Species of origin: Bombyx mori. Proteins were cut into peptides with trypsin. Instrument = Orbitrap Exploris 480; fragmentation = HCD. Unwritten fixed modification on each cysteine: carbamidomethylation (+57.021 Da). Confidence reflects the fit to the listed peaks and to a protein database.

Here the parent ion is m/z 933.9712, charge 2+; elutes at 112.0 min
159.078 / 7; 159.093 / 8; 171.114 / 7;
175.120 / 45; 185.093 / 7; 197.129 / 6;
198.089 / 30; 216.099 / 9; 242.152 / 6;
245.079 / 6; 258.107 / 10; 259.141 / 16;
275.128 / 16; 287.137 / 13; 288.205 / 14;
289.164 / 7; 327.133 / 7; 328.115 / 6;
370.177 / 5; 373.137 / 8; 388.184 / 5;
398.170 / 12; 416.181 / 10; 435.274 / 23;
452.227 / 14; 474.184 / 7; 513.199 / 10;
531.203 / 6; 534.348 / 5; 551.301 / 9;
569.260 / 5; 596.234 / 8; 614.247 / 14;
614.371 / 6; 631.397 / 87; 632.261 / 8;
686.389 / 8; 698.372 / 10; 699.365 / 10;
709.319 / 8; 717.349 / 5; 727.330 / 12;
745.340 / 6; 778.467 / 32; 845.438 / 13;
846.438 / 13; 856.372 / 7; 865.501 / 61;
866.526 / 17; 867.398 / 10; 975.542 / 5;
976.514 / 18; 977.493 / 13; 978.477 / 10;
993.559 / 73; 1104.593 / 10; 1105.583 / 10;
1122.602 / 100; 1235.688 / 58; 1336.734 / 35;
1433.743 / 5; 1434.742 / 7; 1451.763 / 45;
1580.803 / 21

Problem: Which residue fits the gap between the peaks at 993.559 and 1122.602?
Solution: A difference of 129.043 is observed; it matches glutamate (E), residue mass 129.043.

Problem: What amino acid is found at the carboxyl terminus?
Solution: R, arginine.

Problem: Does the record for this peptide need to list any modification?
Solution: No, nothing to report.

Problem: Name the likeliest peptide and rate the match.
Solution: GTGAEDTLEQSFPVFLR, high, 99%

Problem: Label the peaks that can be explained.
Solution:
b2	159.08
y1	175.12
internal PV	197.13
b3-H2O	198.09
b3	216.10
internal ED	245.08
a4	259.14
b4	287.14
y2	288.21
internal GAED	373.14
a5	388.18
b5-H2O	398.17
b5	416.18
y3	435.27
b6-H2O	513.20
b6	531.20
y4	534.35
b7-H2O	614.25
y5-NH3	614.37
y5	631.40
b7	632.26
a8	717.35
b8-H2O	727.33
b8	745.34
y6	778.47
b9-H2O	856.37
y7	865.50
y8-H2O	975.54
y8	993.56
y9-H2O	1104.59
y9-NH3	1105.58
y9	1122.60
y10	1235.69
y11	1336.73
y12-H2O	1433.74
y12-NH3	1434.74
y12	1451.76
y13	1580.80

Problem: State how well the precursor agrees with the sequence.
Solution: Theory gives m/z 933.9652; the error is then +6.4 ppm.